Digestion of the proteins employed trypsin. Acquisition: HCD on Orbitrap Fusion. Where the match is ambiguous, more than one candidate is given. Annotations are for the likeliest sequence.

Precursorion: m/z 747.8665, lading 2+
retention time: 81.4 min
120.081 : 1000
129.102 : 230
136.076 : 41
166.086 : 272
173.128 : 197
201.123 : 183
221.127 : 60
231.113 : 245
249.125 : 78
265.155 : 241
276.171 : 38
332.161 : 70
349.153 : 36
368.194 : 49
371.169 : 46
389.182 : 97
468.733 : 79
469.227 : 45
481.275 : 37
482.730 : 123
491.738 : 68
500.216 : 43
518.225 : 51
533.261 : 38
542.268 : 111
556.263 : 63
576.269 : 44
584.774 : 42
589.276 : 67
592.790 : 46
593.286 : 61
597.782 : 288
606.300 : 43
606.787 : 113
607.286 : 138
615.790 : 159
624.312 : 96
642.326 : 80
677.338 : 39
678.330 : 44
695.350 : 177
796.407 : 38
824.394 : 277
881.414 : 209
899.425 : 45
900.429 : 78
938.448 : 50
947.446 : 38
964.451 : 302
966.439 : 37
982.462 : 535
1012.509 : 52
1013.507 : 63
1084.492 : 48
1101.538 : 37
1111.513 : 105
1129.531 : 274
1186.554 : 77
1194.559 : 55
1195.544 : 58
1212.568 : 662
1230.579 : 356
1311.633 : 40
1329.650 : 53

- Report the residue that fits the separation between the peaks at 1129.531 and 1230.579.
  The interval measures 101.048 and matches threonine (T), residue mass 101.048.

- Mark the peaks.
  120.081 immonium F, 1212.568 b11-18, 982.462 b9, 1230.579 b11, 964.451 b9-18, 824.394 b7, 1129.531 b10, 166.086 y1, 231.113 internal-TF-18, 265.155 y2, 881.414 b8, 173.128 internal-TV-28, 201.123 internal-TV, 695.350 b6, 615.790 b11^2+, 607.286 b5-17, 482.730 b9-18^2+, 606.787 b11-18^2+, 1111.513 b10-18, 624.312 b5, 249.125 internal-TF, 491.738 b9^2+, 556.263 b10-18^2+, 221.127 internal-TF-28, 1329.650 b12, 678.330 b6-17, 606.300 b5-18, 1311.633 b12-18, 677.338 b6-18, 276.171 b2, 1101.538 a10, 349.153 internal-FNS

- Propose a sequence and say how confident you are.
  1) KFNSFAEGTFTVF | 99%

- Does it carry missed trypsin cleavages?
  Number missed: 1, directly after K1.